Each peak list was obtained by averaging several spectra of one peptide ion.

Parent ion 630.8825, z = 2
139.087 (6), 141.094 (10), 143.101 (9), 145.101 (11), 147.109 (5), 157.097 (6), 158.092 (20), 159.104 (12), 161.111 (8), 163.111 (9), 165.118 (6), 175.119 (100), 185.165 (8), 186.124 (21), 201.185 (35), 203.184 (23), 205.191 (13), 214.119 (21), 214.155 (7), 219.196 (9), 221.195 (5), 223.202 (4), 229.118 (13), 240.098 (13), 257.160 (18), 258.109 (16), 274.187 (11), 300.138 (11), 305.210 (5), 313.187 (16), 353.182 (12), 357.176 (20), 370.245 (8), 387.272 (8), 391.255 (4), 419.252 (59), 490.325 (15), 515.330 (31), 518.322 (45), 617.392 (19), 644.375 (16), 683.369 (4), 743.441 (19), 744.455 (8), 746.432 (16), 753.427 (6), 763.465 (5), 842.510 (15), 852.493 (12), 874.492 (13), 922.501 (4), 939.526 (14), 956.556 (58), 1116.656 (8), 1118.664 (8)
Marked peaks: 175.119 y1 +R; 274.187 y2 +V; 387.272 y3 +L; 515.330 y4 +Q; 644.375 y5 +E; 743.441 y6 +V; 842.510 y7 +V; 419.252 b1 +(itraq8)-N; 518.322 b2 +V; 617.392 b3 +V; 746.432 b4 +E; 874.492 b5 +Q; 158.092 y1-NH3; 257.160 y2-NH3; 370.245 y3-NH3; 391.255 a1; 490.325 a2; 229.118 VE internal; 240.098 EQ-H2O internal; 258.109 EQ internal; 357.176 VEQ internal; 305.210 cleaved tag; 744.455 y6 isotope
Candidate peptides:
1. (itraq8)-NVVEQLVR	99%
Mods: an iTRAQ 8-plex tag on the N-terminus | Explained intensity: 56% | Bond coverage: 7 of 7 | From protein: Glycolate oxidase 1 (GLO1, Q9LRR9) | Protein's organism: Arabidopsis thaliana | Order not fixed by the main ion series: none

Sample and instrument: Sample organism: Arabidopsis thaliana. Fragmentation | HCD.